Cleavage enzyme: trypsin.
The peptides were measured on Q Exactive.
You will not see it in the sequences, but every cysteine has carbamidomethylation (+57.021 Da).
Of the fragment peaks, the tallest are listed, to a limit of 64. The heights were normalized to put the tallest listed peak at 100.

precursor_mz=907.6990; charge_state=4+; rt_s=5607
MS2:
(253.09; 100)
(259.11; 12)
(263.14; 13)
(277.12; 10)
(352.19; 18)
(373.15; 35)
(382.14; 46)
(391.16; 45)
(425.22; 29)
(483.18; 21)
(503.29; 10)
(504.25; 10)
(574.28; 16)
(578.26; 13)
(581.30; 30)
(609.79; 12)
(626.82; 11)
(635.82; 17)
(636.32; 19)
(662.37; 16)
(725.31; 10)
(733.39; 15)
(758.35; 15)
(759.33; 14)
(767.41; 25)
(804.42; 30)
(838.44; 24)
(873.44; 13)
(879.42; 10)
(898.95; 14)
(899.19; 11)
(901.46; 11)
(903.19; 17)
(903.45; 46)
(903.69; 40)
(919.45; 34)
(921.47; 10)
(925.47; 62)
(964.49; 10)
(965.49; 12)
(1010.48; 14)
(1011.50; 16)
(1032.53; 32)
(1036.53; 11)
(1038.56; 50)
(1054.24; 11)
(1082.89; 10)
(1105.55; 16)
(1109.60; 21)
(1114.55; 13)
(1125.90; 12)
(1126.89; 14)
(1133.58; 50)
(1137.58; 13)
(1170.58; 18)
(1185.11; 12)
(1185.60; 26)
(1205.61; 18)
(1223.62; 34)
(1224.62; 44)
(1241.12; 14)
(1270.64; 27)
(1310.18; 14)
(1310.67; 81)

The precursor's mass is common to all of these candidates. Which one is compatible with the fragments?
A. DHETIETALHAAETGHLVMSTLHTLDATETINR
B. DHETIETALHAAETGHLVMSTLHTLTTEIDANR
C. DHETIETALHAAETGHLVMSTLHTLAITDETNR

The answer is A.

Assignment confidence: 99%
Peaks accounted for:
b2+	253.09
b3+	382.14
b4+	483.18
y4+	503.29
b10++	574.28
b5-H2O+	578.26
b11++	609.79
y11-H2O++	626.82
y11++	635.82
y11++ M+1	636.32
b6+	725.31
y6+	733.39
y7+	804.42
y24+++	873.44
y16++	901.46
p-H2O++++	903.19
p-NH3++++	903.45
p-NH3++++ M+1	903.69
y8+	919.45
b9+	1010.48
y28+++	1011.50
y9+	1032.53
y30+++	1082.89
y31+++	1125.90
y10+	1133.58
b22-H2O++	1170.58
y22++	1205.61
y23++	1241.12
y11+	1270.64
Another precursor seems to contribute: EFNISNALSASVGVSYR (2+), giving b2+ 277.12, b3+ 391.16, y3+ 425.22, b4+ 504.25, y5+ 581.30, y7+ 767.41, y8+ 838.44, y9+ 925.47, y10+ 1038.56, y11+ 1109.60, y13+ 1310.67